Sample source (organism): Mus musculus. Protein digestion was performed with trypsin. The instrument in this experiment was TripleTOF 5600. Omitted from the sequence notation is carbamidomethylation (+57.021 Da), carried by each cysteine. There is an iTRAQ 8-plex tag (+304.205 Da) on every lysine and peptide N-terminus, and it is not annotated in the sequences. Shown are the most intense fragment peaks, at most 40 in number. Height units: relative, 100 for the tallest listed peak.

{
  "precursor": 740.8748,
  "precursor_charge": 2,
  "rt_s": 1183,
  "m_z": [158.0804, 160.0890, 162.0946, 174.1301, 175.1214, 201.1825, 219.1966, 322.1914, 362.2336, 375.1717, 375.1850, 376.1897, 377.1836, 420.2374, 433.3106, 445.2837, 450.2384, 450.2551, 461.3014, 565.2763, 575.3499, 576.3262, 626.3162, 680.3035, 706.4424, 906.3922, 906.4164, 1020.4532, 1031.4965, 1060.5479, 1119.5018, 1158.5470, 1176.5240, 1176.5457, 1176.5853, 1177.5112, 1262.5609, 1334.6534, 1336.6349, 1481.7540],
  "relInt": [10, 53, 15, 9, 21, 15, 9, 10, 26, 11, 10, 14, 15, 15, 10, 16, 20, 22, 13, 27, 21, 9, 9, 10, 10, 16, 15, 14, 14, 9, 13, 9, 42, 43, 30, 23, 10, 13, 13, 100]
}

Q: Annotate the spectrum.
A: 175.1214: y1 +R, 450.2384: y3 +FQ, 565.2763: y4 +D, 680.3035: y5 +D, 906.3922: y7 +PE, 1020.4532: y8 +N, 1119.5018: y9 +V, 362.2336: b1 +G, 461.3014: b2 +V, 575.3499: b3 +N, 1031.4965: b7, 433.3106: a2

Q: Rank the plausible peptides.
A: GVNPEDDFQR
Posterior probability: 90%
Also possible: n/a

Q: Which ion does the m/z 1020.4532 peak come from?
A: m/z 1020.4532: y8, the last 8 residues (NPEDDFQR), charge 1+.

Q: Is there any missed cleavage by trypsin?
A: No missed sites.

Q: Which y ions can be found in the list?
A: y1, y3, y4, y5, y7, y8 and y9.